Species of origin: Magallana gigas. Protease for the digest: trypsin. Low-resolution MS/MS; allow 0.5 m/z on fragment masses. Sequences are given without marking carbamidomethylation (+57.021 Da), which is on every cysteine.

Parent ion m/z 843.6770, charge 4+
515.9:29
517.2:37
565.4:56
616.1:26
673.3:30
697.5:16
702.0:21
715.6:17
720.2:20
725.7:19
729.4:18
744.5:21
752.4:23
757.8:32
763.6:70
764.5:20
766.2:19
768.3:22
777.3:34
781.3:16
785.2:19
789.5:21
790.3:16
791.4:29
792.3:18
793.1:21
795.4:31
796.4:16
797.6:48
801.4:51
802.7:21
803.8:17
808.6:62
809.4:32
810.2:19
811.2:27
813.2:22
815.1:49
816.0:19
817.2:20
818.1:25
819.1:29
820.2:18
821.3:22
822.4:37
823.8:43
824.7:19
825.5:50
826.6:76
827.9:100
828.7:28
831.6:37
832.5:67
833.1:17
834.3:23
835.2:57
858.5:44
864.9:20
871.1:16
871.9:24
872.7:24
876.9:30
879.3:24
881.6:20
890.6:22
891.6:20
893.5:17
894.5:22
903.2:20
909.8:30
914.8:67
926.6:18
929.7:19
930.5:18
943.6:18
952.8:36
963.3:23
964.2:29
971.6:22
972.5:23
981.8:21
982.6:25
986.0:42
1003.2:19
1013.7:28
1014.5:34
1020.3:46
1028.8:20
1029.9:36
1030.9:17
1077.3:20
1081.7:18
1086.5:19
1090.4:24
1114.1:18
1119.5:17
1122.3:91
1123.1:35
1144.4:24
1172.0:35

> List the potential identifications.
ADKDNHVLHVTDTGIGM(ox)THNDLINNLGTIAR
ID confidence: 99%

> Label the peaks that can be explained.
517.2 y5
565.4 b10(2+)
616.1 b11(2+)
744.5 y7
801.4 b22(3+)
858.5 y8
893.5 b8
971.6 y9
1029.9 b19(2+)
1122.3 y21(2+)
1172.0 y22(2+)

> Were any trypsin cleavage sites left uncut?
Cleavage was missed after K3, for a total of 1.

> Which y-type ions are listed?
y5, y7, y8, y9, y21 and y22.

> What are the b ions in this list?
b8, b10, b11, b19 and b22.